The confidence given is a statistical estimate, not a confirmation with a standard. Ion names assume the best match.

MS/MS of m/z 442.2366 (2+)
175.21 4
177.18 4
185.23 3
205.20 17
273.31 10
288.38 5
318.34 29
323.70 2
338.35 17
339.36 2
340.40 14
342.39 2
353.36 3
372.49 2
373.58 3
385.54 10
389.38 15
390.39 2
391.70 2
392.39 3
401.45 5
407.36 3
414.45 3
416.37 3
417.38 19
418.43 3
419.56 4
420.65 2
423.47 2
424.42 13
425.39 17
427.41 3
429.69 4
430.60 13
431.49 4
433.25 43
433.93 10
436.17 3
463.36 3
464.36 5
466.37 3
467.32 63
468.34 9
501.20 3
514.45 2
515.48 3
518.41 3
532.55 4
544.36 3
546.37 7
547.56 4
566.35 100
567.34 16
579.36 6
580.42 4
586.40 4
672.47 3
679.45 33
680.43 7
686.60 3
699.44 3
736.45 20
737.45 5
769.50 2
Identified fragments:
| m/z | ion |
|---|---|
| 175.21 | y1 |
| 338.35 | y2 |
| 467.32 | y3 |
| 566.35 | y4 |
| 679.45 | y5 |
| 340.40 | y5^2 |
| 736.45 | y6 |
| 205.20 | b2 |
| 318.34 | b3 |
| 417.38 | b4 |
| 546.37 | b5 |
| 177.18 | a2 |
| 389.38 | a4 |
| 518.41 | a5 |
| 433.25 | precursor-18^2 |
| 418.43 | b4 13C |
| 468.34 | y3 13C |
| 567.34 | y4 13C |
| 680.43 | y5 13C |
| 737.45 | y6 13C |
Proposed sequence: FGLVEYR - 99%
Mods: none
Chemical formula: C42H62N10O11
Mass error: -1.5 ppm
Explained intensity: 69%
Stretches of unproven order: none

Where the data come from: The biological material was derived from Magallana gigas. Sample details: material: gill mitochondria; extract: phosphoprotein-enriched mitochondrial proteins. The protease here was trypsin. Fragment masses are of low resolution, good to about 0.5 m/z.